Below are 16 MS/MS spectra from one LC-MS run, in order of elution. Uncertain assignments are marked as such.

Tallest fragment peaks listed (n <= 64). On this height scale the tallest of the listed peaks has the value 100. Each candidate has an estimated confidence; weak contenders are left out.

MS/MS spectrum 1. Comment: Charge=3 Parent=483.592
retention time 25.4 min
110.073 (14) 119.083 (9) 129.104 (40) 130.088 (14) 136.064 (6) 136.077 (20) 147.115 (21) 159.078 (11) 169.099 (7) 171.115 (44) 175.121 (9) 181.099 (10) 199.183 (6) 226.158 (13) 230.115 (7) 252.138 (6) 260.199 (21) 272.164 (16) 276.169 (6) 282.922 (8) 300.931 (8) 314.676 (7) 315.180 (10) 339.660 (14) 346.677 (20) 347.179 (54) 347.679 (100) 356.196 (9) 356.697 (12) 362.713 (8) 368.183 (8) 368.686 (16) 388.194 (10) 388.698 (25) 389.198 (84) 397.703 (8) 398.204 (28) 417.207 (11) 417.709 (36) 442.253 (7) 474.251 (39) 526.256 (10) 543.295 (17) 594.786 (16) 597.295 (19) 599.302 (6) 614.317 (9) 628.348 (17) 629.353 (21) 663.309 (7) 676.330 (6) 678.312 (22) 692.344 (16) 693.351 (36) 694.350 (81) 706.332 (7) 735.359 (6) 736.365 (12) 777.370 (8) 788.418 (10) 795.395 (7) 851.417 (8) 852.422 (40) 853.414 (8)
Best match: RISADKATDDDIK via the M+1 peak
Estimated confidence: 85%
Competing matches: something unlisted - 15%
Labelled peaks: y1-H2O = 129.104, y1 = 147.115, y2 = 260.199, b5 = 543.295, b11^2 = 594.786, y1-NH3 = 130.088, b7-H2O^2 = 362.713, y7 = 777.370, y6 = 706.332

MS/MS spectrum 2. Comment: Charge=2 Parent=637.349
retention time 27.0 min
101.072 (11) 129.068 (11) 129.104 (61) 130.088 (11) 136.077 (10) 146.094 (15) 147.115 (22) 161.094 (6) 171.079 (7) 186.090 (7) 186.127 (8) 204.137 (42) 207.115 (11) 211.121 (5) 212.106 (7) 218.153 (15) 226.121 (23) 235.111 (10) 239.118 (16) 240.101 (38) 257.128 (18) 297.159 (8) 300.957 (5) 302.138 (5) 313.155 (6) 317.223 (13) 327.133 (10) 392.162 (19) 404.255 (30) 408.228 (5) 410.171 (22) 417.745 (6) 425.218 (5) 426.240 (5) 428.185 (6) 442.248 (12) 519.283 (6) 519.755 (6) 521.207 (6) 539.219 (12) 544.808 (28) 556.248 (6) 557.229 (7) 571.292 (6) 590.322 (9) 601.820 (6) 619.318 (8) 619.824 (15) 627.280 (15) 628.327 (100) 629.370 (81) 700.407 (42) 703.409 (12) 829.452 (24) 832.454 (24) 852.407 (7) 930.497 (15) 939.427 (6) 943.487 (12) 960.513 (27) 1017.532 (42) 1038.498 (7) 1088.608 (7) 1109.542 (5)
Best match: ANKQELADSVAK
Estimated confidence: 75%
Competing matches: something unlisted - 25%
Labelled peaks: y1-H2O = 129.104, y4 = 404.255, y10^2 = 544.808, y9 = 960.513, y8 = 832.454, y1 = 147.115, y2 = 218.153, y3 = 317.223, y7 = 703.409, b4 = 442.248, y9-NH3 = 943.487, y1-NH3 = 130.088, Q immonium = 101.072, y6 = 590.322, b3-NH3 = 297.159, y10 = 1088.608, b2 = 186.090, b5 = 571.292, y5 = 519.283, internal DSV = 302.138, b4-NH3 = 425.218

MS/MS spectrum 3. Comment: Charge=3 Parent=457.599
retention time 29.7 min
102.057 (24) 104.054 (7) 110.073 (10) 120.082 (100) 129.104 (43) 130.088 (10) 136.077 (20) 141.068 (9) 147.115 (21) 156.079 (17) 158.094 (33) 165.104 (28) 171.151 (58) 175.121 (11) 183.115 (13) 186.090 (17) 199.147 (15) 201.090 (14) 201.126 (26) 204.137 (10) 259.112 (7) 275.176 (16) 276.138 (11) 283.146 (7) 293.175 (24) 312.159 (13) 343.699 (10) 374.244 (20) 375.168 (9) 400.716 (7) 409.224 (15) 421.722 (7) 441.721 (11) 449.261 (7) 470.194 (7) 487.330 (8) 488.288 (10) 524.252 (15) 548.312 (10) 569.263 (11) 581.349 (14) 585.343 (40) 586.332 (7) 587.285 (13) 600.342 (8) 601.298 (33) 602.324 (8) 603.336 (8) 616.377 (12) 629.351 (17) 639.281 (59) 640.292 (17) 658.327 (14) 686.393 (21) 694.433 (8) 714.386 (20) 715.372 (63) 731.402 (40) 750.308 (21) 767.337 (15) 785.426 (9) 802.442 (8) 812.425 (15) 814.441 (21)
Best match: IVRPDLESDAKK
Estimated confidence: 85%
Competing matches: something unlisted - 15%
Termini: one end was not made by the enzyme
Labelled peaks: y1-H2O = 129.104, E immonium = 102.057, y1 = 147.115, y11^2 = 629.351, b5 = 581.349, y5 = 548.312, y1-NH3 = 130.088, b6 = 694.433

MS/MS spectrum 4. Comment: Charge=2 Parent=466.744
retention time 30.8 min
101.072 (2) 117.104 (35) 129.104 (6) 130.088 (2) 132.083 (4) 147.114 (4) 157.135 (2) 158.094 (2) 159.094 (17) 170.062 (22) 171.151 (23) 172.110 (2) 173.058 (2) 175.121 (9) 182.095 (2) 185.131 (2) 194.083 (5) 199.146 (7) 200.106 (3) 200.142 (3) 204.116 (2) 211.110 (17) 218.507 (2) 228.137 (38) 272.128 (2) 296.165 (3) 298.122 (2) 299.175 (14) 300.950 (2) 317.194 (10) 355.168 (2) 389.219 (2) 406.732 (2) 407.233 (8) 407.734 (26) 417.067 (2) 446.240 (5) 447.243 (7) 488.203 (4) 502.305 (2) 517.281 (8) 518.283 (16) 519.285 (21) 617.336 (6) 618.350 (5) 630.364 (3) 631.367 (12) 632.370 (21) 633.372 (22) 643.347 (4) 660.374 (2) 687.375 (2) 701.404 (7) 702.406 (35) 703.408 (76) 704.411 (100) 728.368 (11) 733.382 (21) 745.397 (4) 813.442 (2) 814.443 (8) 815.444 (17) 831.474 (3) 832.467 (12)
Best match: WQDLNQK via the M+1 peak
Estimated confidence: 90%
Protein's organism: Leuconostoc gelidum
Labelled peaks: W immonium = 159.094, y6-NH3 = 728.368, y5 = 617.336, y1-H2O = 129.104, y1 = 147.114, y6 = 745.397, y4 = 502.305, b2-NH3 = 298.122, y3 = 389.219, y1-NH3 = 130.088, Q immonium = 101.072

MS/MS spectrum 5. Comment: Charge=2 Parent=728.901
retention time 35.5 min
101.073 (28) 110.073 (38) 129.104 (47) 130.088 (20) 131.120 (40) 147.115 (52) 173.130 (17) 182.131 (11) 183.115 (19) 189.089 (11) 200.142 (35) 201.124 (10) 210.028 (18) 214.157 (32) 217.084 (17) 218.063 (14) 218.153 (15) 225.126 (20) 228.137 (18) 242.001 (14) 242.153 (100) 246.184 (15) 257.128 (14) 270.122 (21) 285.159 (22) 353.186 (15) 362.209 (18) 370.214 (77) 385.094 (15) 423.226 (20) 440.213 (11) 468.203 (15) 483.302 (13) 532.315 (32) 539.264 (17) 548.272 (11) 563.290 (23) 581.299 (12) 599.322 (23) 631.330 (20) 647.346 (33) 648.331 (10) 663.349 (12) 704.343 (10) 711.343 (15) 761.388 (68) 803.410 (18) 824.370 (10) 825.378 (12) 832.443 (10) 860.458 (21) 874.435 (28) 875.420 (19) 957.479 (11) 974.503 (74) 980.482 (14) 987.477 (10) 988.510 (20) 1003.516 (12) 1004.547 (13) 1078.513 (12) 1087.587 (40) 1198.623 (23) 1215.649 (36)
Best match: LQQINVNN(+0.98)GQTVK
Estimated confidence: 98%
Protein's organism: Leuconostoc gelidum
Labelled peaks: b2 = 242.153, b3 = 370.214, y9 = 974.503, y7 = 761.388, y1 = 147.115, y1-H2O = 129.104, y10 = 1087.587, y11 = 1215.649, internal IN-CO = 200.142, y6 = 647.346, a2 = 214.157, y5 = 532.315, Q immonium = 101.073, y11-H2O^2 = 599.322, y11-NH3 = 1198.623, y8 = 860.458, b2-NH3 = 225.126, y1-NH3 = 130.088, internal TV-H2O = 183.115, internal IN = 228.137, internal TV-CO = 173.130, b3-NH3 = 353.186, y2 = 246.184, internal QQ = 257.128, b4 = 483.302, y12-H2O^2 = 663.349, y9-NH3 = 957.479, internal TV = 201.124

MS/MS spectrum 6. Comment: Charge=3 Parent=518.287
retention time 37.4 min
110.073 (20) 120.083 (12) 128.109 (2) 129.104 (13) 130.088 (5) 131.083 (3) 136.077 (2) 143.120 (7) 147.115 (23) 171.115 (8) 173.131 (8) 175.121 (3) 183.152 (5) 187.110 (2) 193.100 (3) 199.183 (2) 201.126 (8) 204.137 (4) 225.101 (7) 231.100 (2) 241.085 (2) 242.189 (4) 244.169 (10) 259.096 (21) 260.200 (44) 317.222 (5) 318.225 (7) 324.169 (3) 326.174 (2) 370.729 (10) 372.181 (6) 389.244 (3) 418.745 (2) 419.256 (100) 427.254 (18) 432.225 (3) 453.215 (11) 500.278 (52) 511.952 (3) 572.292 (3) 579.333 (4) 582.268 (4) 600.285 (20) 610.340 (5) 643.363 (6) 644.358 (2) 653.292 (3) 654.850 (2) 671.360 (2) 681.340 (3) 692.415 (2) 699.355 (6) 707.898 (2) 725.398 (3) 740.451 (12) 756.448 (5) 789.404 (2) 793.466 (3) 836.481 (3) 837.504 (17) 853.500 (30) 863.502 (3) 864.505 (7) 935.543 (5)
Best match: HSVEFVPLNREPK via the M+1 peak
Estimated confidence: 99%
Labelled peaks: y7 = 853.500, y1 = 147.115, H immonium = 110.073, b5 = 600.285, y7^2 = 427.254, y1-H2O = 129.104, F immonium = 120.083, b4 = 453.215, y2 = 244.169, b2 = 225.101, y5 = 643.363, b6 = 699.355, y1-NH3 = 130.088, internal PLNRE = 610.340, y6 = 756.448, y8-NH3 = 935.543, a5 = 572.292, p-H2O^3 = 511.952, b3 = 324.169, b6-H2O = 681.340, y7-NH3 = 836.481, b11^2 = 654.850, y3^2 = 187.110, y12^2 = 707.898, y7-NH3^2 = 418.745, a6 = 671.360

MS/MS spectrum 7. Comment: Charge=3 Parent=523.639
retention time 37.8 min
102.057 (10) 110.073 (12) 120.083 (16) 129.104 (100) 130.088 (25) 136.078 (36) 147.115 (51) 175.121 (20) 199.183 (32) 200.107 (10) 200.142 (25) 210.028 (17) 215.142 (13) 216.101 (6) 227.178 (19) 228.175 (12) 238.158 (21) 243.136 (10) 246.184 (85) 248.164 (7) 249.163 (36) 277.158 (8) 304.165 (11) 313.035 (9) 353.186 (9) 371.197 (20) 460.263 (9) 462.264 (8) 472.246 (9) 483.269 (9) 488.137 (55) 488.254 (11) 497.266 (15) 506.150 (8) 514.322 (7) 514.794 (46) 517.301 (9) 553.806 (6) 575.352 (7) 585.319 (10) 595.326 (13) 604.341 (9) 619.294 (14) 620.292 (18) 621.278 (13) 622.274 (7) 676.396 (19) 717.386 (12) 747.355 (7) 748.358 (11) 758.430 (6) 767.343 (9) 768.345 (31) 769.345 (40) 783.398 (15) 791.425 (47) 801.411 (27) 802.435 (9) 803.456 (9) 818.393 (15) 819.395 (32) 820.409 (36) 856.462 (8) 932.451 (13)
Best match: RLIGTEEGHITLTK via the M+1 peak
Estimated confidence: 70%
Competing matches: something unlisted - 30%
Labelled peaks: y1-H2O = 129.104, y1 = 147.115, y1-NH3 = 130.088, b9^2 = 497.266, b11-H2O^2 = 595.326, H immonium = 110.073, E immonium = 102.057, p-H2O^3 = 517.301, b8 = 856.462, y2 = 248.164, b10^2 = 553.806

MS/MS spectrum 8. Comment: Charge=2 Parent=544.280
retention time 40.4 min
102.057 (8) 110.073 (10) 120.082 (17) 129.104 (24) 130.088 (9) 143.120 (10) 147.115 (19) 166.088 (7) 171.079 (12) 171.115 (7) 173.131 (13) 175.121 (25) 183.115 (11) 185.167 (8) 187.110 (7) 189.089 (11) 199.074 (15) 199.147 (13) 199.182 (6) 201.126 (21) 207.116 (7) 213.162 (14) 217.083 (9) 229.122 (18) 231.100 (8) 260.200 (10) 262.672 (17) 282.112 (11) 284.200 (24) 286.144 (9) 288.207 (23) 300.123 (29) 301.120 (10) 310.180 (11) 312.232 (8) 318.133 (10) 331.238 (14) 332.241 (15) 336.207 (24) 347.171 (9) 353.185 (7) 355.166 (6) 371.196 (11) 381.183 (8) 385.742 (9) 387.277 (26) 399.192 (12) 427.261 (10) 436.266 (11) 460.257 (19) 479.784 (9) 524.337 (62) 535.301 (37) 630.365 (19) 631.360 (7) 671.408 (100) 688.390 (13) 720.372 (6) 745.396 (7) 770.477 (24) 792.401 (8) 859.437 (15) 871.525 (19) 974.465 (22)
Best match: IDNDGILGS(+27.99)R
Estimated confidence: 90%
Protein's organism: Leuconostoc gelidum
Labelled peaks: y1 = 175.121, y9 = 974.465, a2 = 201.126, y6 = 630.365, y4 = 460.257, b2 = 229.122, y8 = 859.437, y3 = 347.171, y7 = 745.396

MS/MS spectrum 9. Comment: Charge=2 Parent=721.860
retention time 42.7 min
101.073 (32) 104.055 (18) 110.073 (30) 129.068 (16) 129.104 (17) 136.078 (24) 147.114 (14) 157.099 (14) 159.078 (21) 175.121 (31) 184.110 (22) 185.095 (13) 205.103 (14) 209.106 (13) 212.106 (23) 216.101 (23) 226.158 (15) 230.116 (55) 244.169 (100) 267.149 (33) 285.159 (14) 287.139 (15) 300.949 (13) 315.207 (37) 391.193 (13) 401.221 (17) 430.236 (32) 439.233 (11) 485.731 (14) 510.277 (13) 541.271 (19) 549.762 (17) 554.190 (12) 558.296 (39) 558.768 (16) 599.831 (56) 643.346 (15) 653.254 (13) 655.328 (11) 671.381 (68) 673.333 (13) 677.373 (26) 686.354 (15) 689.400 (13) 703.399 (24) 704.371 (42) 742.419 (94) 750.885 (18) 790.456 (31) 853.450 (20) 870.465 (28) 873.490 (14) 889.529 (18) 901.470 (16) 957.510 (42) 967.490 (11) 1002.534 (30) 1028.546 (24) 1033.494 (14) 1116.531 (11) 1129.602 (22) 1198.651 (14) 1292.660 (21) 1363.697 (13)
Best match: DEN(+0.98)GHVIYLPER
Estimated confidence: 75%
Competing matches: something unlisted - 25%
Labelled peaks: y10^2 = 599.831, y6 = 790.456, y1 = 175.121, H immonium = 110.073, y5 = 677.373, Y immonium = 136.078, y7 = 889.529, y3 = 401.221, y2-NH3 = 287.139, y10 = 1198.651, b6 = 653.254, b5 = 554.190, y11-H2O^2 = 655.328

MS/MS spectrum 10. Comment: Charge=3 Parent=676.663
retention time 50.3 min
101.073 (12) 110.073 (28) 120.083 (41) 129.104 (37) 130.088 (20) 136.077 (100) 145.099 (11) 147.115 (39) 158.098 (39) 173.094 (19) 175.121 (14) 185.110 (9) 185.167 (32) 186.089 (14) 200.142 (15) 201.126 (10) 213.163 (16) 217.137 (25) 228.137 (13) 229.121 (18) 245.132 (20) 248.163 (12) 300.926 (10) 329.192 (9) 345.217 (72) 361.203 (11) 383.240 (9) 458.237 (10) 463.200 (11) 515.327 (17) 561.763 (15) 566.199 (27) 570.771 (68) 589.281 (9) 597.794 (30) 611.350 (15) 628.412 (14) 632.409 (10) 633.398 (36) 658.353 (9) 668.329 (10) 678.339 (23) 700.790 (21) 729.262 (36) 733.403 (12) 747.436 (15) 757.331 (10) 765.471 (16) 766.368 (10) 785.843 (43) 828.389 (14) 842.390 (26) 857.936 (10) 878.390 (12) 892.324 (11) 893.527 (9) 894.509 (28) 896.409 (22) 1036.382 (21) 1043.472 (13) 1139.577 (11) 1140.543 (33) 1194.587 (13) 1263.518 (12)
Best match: M(+15.99)S(-18.01)FSDYYSGVQHIGIPTK
Estimated confidence: 25%
Competing matches: M(+15.99)SFS(-18.01)DYYSGVQHIGIPTK - 25%; M(+15.99)SFSD(-18.01)YYSGVQHIGIPTK - 25%; M(+15.99)SFSDYYS(-18.01)GVQHIGIPTK - 10%
Positional isomers that this scan does not fully resolve.
Labelled peaks for the first candidate: Y immonium = 136.077, y3 = 345.217, b14^2 = 785.843, F immonium = 120.083, y1 = 147.115, y1-H2O = 129.104, b6 = 729.262, H immonium = 110.073, b5 = 566.199, b15^2 = 842.390, b9 = 1036.382, b12^2 = 700.790, y1-NH3 = 130.088, y5 = 515.327, y7 = 765.471, internal VQ-CO = 200.142, y6 = 628.412, internal VQ = 228.137, Q immonium = 101.073, y2 = 248.163, b11 = 1263.518, b7 = 892.324, b13^2 = 757.331, y7^2 = 383.240, y8 = 893.527

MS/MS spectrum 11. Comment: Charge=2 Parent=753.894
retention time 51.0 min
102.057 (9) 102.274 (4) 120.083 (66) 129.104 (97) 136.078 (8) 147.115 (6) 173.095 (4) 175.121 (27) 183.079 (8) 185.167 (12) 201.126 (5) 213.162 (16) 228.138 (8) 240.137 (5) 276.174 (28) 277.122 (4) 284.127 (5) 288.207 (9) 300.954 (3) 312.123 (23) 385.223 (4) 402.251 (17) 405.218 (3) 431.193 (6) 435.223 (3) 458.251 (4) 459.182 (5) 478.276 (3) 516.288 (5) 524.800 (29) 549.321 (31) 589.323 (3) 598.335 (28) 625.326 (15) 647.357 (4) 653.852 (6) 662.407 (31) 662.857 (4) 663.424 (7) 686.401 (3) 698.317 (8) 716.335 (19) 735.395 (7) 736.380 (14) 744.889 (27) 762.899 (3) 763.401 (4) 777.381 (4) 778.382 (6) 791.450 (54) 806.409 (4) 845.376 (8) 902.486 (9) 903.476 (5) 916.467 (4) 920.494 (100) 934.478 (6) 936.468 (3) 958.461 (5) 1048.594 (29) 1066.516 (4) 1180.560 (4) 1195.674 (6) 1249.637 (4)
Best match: EAE(-18.01)FKEELFNLR
Estimated confidence: 50%
Competing matches: E(-18.01)AEFKEELFNLR - 40%
Positional isomers that this scan does not fully resolve.
Protein's organism: Leuconostoc gelidum
Labelled peaks for the first candidate: y7 = 920.494, F immonium = 120.083, y6 = 791.450, y4 = 549.321, y5 = 662.407, y8 = 1048.594, y8^2 = 524.800, internal FK = 276.174, y9^2 = 598.335, y1 = 175.121, p-H2O^2 = 744.889, b3 = 312.123, b6 = 716.335, y3 = 402.251, y7-H2O = 902.486, a1 = 102.057, y2 = 288.207, b2-H2O = 183.079, b6-H2O = 698.317, b7 = 845.376, internal NL = 228.138, y10^2 = 653.852, y8-NH3^2 = 516.288, y7-NH3 = 903.476, a3 = 284.127, b8 = 958.461, a2 = 173.095, y3-NH3 = 385.223, internal FKE = 405.218, y9-H2O^2 = 589.323

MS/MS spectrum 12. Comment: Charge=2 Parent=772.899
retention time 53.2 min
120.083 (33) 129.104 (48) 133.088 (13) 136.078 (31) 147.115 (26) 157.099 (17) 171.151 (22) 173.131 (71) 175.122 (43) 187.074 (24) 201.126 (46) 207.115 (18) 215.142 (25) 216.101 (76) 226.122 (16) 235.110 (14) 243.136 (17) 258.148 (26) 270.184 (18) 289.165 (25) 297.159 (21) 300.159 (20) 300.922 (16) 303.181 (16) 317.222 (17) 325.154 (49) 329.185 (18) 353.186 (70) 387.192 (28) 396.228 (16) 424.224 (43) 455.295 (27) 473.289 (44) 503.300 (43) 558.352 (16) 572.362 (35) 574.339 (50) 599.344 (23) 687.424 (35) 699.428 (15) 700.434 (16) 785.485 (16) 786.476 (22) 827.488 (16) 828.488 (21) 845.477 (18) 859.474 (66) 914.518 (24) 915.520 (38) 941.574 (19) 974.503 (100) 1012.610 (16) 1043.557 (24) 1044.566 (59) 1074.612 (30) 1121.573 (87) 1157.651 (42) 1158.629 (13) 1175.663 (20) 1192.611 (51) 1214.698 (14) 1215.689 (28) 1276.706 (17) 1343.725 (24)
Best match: D(-18.01)GVVAFDGDIASLQR
Estimated confidence: 85%
Competing matches: something unlisted - 15%
Protein's organism: Leuconostoc gelidum
Labelled peaks: y9 = 974.503, y10 = 1121.573, b4 = 353.186, y8 = 859.474, y11 = 1192.611, y5 = 574.339, y4 = 503.300, y1 = 175.122, b5 = 424.224, y6 = 687.424, F immonium = 120.083, internal DIAS = 387.192, internal DIA = 300.159, internal SLQ = 329.185, internal VVA = 270.184, a3 = 226.122, a5 = 396.228, y2 = 303.181

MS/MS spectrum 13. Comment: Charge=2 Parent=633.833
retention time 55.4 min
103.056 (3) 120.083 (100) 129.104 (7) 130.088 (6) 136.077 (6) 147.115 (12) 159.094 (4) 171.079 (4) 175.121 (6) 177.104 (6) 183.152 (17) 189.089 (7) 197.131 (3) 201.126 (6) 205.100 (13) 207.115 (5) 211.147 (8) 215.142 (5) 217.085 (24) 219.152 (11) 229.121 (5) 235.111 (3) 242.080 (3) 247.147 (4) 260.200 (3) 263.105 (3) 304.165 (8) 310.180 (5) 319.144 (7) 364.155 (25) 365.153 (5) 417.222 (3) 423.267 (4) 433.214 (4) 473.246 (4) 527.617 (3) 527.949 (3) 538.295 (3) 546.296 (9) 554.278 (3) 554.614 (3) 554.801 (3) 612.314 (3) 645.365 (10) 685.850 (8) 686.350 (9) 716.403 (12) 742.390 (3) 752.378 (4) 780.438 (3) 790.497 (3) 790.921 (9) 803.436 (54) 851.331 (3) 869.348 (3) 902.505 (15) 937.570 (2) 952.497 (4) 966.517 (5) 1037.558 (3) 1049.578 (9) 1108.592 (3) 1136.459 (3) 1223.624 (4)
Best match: TDFVSAVLEER via the M+1 peak
Estimated confidence: 99%
Protein's organism: Leuconostoc gelidum
Labelled peaks: F immonium = 120.083, y7 = 803.436, b3 = 364.155, b2 = 217.085, y8 = 902.505, y6 = 716.403, internal FV-CO = 219.152, y5 = 645.365, y4 = 546.296, y9 = 1049.578, y2 = 304.165, a2 = 189.089, y1 = 175.121, internal FV = 247.147, y3 = 433.214, internal DF = 263.105, internal DF-CO = 235.111

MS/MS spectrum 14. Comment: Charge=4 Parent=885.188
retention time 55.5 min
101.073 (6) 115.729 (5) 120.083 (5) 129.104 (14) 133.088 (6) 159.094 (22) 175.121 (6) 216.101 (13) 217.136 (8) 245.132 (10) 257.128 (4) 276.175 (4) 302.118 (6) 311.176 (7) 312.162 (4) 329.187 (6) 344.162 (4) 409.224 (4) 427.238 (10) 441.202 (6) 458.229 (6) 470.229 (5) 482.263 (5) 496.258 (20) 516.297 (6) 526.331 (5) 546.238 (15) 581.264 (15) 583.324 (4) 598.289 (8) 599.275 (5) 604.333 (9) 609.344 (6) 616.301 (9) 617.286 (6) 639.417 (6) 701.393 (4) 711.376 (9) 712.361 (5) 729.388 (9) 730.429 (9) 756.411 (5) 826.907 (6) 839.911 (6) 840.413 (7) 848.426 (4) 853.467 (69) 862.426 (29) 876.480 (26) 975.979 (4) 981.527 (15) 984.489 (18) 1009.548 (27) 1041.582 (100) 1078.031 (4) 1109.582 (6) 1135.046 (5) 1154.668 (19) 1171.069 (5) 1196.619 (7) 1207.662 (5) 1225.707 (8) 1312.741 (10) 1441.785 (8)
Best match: KFPTIMGTQHPDNANAPFWDASQQPFISAYR via the M+2 peak
Estimated confidence: 99%
Protein's organism: Leuconostoc gelidum
Labelled peaks: y7 = 853.467, b16^2 = 862.426, b8 = 876.480, W immonium = 159.094, y4 = 496.258, b18^2 = 984.489, internal PFWD = 546.238, y8 = 981.527, y7^2 = 427.238, y10 = 1196.619, Q immonium = 101.073, y9 = 1109.582, y1 = 175.121, y5 = 609.344, b15^2 = 826.907, y8-H2O^2 = 482.263, b20^2 = 1135.046, F immonium = 120.083, y6 = 756.411, b2 = 276.175, internal ANA = 257.128, y3 = 409.224, b18-NH3^2 = 975.979, internal SQQ = 344.162

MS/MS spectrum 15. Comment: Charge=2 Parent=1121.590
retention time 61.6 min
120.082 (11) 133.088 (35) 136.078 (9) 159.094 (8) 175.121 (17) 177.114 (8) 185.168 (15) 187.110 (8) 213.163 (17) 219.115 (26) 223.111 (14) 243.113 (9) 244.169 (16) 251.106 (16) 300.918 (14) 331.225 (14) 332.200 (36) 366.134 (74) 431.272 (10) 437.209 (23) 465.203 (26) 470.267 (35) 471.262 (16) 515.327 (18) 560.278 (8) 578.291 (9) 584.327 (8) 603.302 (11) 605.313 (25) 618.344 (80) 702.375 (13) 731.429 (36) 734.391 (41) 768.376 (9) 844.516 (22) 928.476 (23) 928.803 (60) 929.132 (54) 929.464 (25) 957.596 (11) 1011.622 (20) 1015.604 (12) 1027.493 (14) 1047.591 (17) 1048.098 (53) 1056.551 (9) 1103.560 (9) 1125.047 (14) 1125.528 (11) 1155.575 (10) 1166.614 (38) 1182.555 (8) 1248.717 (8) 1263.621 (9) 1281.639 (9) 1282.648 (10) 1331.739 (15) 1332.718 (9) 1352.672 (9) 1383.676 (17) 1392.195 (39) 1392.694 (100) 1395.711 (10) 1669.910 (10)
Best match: ANGLSFGQAM(+15.99)QYIILPQAFR via the M+1 peak
Estimated confidence: 60%
Competing matches: AN(+0.98)GLSFGQAM(+15.99)QYIILPQAFR - 15%; something unlisted - 25%
Either deamidation, or the instrument picked a heavier isotope.
Labelled peaks for the first candidate: y5 = 618.344, y6 = 731.429, b10-CH4SO = 929.464, y7 = 844.516, y1 = 175.121, y8 = 957.596, F immonium = 120.082, Y immonium = 136.078, b3 = 243.113, y10 = 1248.717

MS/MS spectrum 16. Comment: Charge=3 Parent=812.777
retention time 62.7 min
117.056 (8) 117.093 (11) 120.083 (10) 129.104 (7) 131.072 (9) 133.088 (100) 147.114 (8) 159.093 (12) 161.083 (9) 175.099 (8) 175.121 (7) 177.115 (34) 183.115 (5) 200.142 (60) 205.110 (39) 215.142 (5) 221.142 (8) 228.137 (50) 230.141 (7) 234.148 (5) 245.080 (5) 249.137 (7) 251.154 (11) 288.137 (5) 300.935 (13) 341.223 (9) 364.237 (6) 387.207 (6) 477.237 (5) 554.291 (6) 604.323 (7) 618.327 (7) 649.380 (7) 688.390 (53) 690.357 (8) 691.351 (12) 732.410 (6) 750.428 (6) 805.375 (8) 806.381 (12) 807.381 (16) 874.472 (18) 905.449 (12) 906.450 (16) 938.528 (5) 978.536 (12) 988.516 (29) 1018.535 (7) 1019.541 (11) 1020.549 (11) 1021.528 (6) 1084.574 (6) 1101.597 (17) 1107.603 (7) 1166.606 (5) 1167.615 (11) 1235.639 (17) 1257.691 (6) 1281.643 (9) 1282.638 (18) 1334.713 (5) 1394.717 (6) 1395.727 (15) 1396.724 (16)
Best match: IHIADVTLDEAGVLNWPMTAIR via the M+1 peak
Estimated confidence: 99%
Protein's organism: Leuconostoc gelidum
Labelled peaks: y6 = 688.390, internal AGV = 228.137, y8 = 988.516, y7 = 874.472, y9 = 1101.597, b12 = 1235.639, W immonium = 159.093, b9 = 978.536, b2 = 251.154, internal AGVL = 341.223, y1 = 175.121, b6 = 649.380, b12^2 = 618.327, b7 = 750.428, b10^2 = 554.291, b3 = 364.237, y11 = 1257.691, b7-H2O = 732.410, y9-NH3 = 1084.574, b13 = 1334.713

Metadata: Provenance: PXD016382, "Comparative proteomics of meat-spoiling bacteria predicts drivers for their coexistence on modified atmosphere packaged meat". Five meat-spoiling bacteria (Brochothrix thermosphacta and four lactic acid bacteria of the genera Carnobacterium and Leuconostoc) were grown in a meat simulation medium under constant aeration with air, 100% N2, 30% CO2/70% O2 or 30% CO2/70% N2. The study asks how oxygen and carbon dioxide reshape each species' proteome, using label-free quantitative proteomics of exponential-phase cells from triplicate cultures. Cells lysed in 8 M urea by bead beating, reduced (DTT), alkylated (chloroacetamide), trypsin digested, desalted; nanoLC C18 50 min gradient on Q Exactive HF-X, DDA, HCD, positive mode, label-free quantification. Sample details: material: bacterial cells; medium: meat simulation medium; time: exponential growth phase. enzyme=trypsin. Mass spectrometer: Q Exactive HF-X. Fragmentation method: HCD.